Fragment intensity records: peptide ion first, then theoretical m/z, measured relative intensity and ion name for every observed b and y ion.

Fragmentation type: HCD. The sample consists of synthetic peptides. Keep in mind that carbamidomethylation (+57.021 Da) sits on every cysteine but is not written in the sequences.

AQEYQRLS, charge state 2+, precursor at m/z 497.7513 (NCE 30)
795.400; 100 <y6+>
200.103; 49 <b2+>
666.357; 38 <y5+>
503.294; 17 <y4+>
329.146; 14 <b3+>
106.050; 10 <y1+>
375.235; 9 <y3+>
388.688; 4 <b6++>
776.369; 4 <b6+>
219.134; 3 <y2+>
462.233; 3 <y7++>
333.682; 2 <y5++>
923.458; 1 <y7+>

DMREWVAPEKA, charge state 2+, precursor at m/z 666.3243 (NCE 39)
218.150; 100 <y2+>
888.403; 81 <b7+>
817.366; 76 <b6+>
718.298; 74 <b5+>
444.245; 37 <y4+>
347.193; 32 <y3+>
532.218; 29 <b4+>
403.176; 24 <b3+>
1114.499; 22 <b9+>
258.145; 19 <y5++>
247.075; 9 <b2+>
515.282; 9 <y5+>
359.652; 6 <b5++>
543.291; 4 <y9++>

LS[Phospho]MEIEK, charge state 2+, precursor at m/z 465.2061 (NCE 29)
276.155; 100 <y2+>
649.323; 91 <y5+>
389.239; 89 <y3+>
816.321; 71 <y6+>
147.113; 69 <y1+>
518.282; 69 <y4+>
281.090; 22 <b2+>

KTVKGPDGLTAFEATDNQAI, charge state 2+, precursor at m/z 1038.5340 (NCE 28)
937.468; 100 <b18++>
972.987; 87 <b19++>
726.414; 38 <b7+>
873.439; 34 <b17++>
896.520; 24 <b9+>
1068.605; 24 <b11+>
1215.673; 23 <b12+>
457.313; 22 <b4+>
816.417; 21 <b16++>
1344.716; 18 <b13+>
708.380; 16 <b14++>
997.568; 14 <b10+>
1415.753; 13 <b14+>
329.218; 11 <b3+>
445.241; 11 <y4+>
974.487; 11 <y19++>
331.198; 10 <y3+>
661.315; 10 <y6+>
672.862; 10 <b13++>
732.352; 10 <y7+>
758.904; 9 <b15++>
514.335; 7 <b5+>
861.395; 7 <y8+>
923.963; 7 <y18++>
1008.463; 6 <y9+>
132.102; 5 <y1+>
1516.801; 5 <b15+>
608.340; 4 <b12++>
534.806; 3 <b11++>
560.267; 3 <y5+>
203.139; 2 <y2+>

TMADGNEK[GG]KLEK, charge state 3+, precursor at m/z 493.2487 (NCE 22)
623.325; 100 <y10++>
233.095; 10 <b2+>
587.807; 9 <y9++>
688.846; 9 <y11++>
530.293; 5 <y8++>

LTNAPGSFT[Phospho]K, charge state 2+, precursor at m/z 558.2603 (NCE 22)
716.302; 100 <y6+>
901.382; 71 <y8+>
400.219; 43 <b4+>
215.139; 41 <b2+>
787.339; 20 <y7+>
329.182; 19 <b3+>
501.718; 15 <y9++>
1002.429; 14 <y9+>
147.113; 10 <y1+>
619.249; 8 <y5+>
451.194; 7 <y8++>
358.654; 4 <y6++>

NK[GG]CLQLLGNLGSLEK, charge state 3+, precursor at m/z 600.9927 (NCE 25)
817.441; 100 <y8+>
871.445; 43 <b6+>
758.361; 31 <b5+>
930.525; 29 <y9+>
533.293; 26 <y5+>
436.226; 25 <b6++>
379.684; 16 <b5++>
760.420; 16 <y7+>
465.766; 11 <y9++>
1043.609; 10 <y10+>
492.768; 7 <b7++>
634.843; 7 <b10++>
646.377; 7 <y6+>
357.188; 5 <b2+>
630.303; 5 <b4+>
521.279; 4 <b8++>
578.301; 4 <b9++>
147.113; 3 <y1+>
315.655; 3 <b4++>
380.714; 3 <y7++>
476.271; 3 <y4+>
517.219; 3 <b3+>
843.964; 3 <y14++>
984.530; 3 <b7+>
1041.551; 3 <b8+>
1155.594; 3 <b9+>
276.155; 2 <y2+>
389.239; 2 <y3+>
722.895; 2 <y13++>

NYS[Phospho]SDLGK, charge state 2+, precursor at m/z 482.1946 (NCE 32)
317.218; 100 <y3+>
204.134; 77 <y2+>
519.277; 61 <y5+>
147.113; 53 <y1+>
686.276; 39 <y6+>
432.245; 22 <y4+>
278.114; 18 <b2+>

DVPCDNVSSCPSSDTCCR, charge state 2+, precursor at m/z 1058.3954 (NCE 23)
951.348; 100 <y16++>
982.372; 11 <y8+>
1316.466; 7 <y11+>
800.324; 6 <b7+>
1134.419; 4 <b10+>
1142.402; 3 <y9+>
1229.434; 3 <y10+>
887.356; 2 <b8+>
596.228; 1 <y4+>
798.287; 1 <y6+>
974.388; 1 <b9+>

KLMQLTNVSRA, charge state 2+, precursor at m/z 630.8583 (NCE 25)
1019.530; 100 <y9+>
888.490; 60 <y8+>
647.347; 57 <y6+>
1132.614; 57 <y10+>
760.431; 49 <y7+>
586.334; 24 <b10++>
242.186; 20 <b2+>
546.299; 17 <y5+>
614.369; 15 <b5+>
373.227; 14 <b3+>
510.269; 12 <y9++>
333.188; 10 <y3+>
432.257; 8 <y4+>
715.417; 6 <b6+>

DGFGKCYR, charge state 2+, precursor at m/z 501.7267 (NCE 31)
683.329; 100 <y5+>
444.213; 56 <y7++>
498.213; 50 <y3+>
415.703; 47 <y6++>
342.168; 26 <y5++>
626.308; 25 <y4+>
175.119; 11 <y1+>
338.182; 10 <y2+>
830.398; 10 <y6+>
313.658; 6 <y4++>
173.056; 5 <b2+>
887.419; 3 <y7+>
320.124; 2 <b3+>
377.146; 2 <b4+>

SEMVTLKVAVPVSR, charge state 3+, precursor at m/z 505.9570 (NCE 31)
458.272; 100 <y4+>
628.378; 39 <y6+>
217.082; 36 <b2+>
727.446; 36 <y7+>
650.394; 32 <y12++>
229.640; 31 <y4++>
855.541; 17 <y8+>
557.341; 16 <y5+>
584.874; 12 <y11++>
959.523; 12 <b9+>
535.340; 11 <y10++>
348.122; 10 <b3+>
361.219; 10 <y3+>
428.274; 9 <y8++>
888.486; 7 <b8+>
262.151; 6 <y2+>
175.119; 5 <y1+>
661.323; 4 <b6+>
1069.673; 4 <y10+>
484.816; 3 <y9++>
548.238; 3 <b5+>
714.916; 3 <y13++>
968.625; 3 <y9+>
447.191; 2 <b4+>
789.417; 2 <b7+>
1058.591; 1 <b10+>